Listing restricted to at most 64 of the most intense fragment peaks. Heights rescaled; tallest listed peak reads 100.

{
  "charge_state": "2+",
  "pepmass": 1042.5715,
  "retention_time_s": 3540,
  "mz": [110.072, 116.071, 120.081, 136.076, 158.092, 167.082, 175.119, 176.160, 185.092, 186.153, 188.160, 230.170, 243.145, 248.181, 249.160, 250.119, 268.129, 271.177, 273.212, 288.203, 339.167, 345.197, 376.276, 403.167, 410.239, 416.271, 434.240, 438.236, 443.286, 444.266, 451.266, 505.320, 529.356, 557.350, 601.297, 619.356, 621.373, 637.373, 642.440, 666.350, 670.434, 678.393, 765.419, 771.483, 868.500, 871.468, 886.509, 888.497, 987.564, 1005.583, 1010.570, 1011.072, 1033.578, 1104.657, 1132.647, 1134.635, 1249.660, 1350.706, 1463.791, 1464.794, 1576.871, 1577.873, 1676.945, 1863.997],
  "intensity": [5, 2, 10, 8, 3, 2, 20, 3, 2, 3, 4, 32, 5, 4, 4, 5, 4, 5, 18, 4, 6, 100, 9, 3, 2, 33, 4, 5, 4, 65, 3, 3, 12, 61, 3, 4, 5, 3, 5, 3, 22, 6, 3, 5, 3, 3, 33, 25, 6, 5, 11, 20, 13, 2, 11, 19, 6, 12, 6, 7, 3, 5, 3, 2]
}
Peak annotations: 120.08: imm(F); 136.08: imm(Y); 158.09: y1-NH3+; 167.08: int. PS-H2O; 175.12: y1+; 185.09: int. PS; 230.17: tag ion; 271.18: y2-NH3+; 288.20: y2+; 345.20: b1+; 403.17: int. PSM[Oxidation]A; 416.27: a2+; 434.24: y3-NH3+; 444.27: b2+; 451.27: y3+; 529.36: a3+; 557.35: b3+; 621.37: y5+; 642.44: a4+; 670.43: b4+; 771.48: b5+; 868.50: b6-H2O+; 886.51: b6+; 888.50: y8-CH4SO+; 987.56: y9-CH4SO+; 1005.58: a7+; 1010.57: p-CH4SO++; 1011.07: p-CH4SO++ M+1; 1033.58: b7+; 1104.66: a8+; 1132.65: b8+; 1134.64: y10-CH4SO+; 1249.66: y11-CH4SO+; 1350.71: y12-CH4SO+; 1463.79: y13-CH4SO+; 1464.79: y13-CH4SO+ M+1; 1576.87: y14-CH4SO+; 1577.87: y14-CH4SO+ M+1
Peptide candidates:
- [TMT6plex]-DVLLTDFVPSM[Oxidation]AVYIR 99%
Modified residues: a TMT 6/10/11-plex tag on the N-terminus and oxidation on M11; Error: +2.8 ppm; Bond coverage: 12 of 15; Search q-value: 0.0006; Protein match: Dehydrogenase/reductase SDR family member 7B (Dhrs7b, Q99J47); Location: 284-299; Organism: Mus musculus; Measured neutral mass: 2083.128 Da; Order taken from the database: P9-M11, A12-V13

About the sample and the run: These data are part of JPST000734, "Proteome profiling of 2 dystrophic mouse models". The sample is from Mus musculus. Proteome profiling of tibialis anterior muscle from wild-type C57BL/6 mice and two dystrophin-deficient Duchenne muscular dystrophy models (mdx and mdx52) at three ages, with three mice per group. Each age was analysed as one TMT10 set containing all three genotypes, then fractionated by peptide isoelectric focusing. Sample details: strain: C57BL/6 background; material: tibialis anterior muscle; health: mixed: healthy and Duchenne muscular dystrophy models; multiplexed genotypes: wild type, mdx, mdx52 (3 mice each); fraction: IEF fraction 22. Enzymatic digestion was performed using trypsin. MS2 spectra: HCD, acquired on Q Exactive.